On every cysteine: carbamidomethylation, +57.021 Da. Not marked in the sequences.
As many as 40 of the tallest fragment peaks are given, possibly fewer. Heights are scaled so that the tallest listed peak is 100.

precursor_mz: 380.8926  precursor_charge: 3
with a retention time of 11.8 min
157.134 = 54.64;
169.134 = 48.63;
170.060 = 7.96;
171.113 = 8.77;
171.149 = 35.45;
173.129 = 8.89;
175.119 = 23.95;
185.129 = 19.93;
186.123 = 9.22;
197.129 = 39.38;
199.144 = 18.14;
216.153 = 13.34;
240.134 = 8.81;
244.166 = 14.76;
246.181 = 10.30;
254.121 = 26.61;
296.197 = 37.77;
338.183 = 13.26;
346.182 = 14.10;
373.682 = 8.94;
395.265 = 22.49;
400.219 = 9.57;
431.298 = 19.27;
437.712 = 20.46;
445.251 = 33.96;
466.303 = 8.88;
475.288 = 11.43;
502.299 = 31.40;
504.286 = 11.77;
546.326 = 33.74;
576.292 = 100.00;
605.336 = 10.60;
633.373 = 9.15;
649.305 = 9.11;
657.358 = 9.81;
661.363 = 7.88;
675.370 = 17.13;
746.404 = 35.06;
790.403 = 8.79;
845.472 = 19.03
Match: PVVVAEDGKVK - 99%
Modifications: none | Calculated mass: 1139.6550 Da | Precursor error: +0.8 ppm | Observed mass: 1139.656 Da | Stretches of unproven order: P1-V2, G8-K9, V10-K11
Assignments: a(2) 169.134, b(2) 197.129, y(4)++ 216.153, y(2) 246.181, b(3) 296.197, b(4) 395.265, DGKV internal 400.219, y(4) 431.298, b(5) 466.303, y(5) 546.326, y(6)-H2O 657.358, y(6) 675.370, y(7) 746.404, y(8) 845.472

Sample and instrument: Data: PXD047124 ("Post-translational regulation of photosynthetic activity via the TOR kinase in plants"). The sample under study is from Nicotiana benthamiana. Experimental condition: material: leaf; treatment: vehicle (DMSO). The protease used was trypsin. Spectra were acquired by HCD fragmentation; the instrument was Q Exactive.